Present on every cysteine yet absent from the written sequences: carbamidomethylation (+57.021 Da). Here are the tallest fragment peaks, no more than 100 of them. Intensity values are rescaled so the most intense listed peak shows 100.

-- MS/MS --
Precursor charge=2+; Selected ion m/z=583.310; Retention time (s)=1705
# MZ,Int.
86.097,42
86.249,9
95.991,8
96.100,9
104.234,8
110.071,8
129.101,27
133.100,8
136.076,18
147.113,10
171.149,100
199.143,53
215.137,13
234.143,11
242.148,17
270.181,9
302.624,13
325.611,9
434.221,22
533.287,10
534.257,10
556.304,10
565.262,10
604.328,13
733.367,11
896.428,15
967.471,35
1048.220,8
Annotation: [(147.11, "y1 +K"), (234.14, "y2 +S"), (434.22, "y4 +AE"), (533.29, "y5 +V"), (604.33, "y6 +A"), (733.37, "y7 +E"), (896.43, "y8 +Y"), (967.47, "y9 +A"), (199.14, "b2 +VV"), (270.18, "b3 +A"), (129.10, "y1-18"), (171.15, "a2"), (242.15, "AVA internal"), (136.08, "imm. Y")]
First choice: VVAYEAVAESK (0.99)
PTMs: none; Formula: C52H84N12O18; Calculated monoisotopic mass: 1164.6027 Da; Intensity explained: 68%; Cleavages seen: 8 of 10; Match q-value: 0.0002; From protein: phosphatidylserine decarboxylase (ASPBRDRAFT_46668, A0A1L9U9U3); Species: Aspergillus brasiliensis; Order taken from the database: A8-E9

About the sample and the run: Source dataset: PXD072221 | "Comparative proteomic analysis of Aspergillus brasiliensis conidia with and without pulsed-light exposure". Origin (species): Aspergillus brasiliensis CBS 101740. Experimental condition: strain: CBS 101740; material: conidia; treatment: pulsed light; dose: 1.24 J/cm2. enzyme=trypsin. The instrument in this experiment was Q Exactive HF.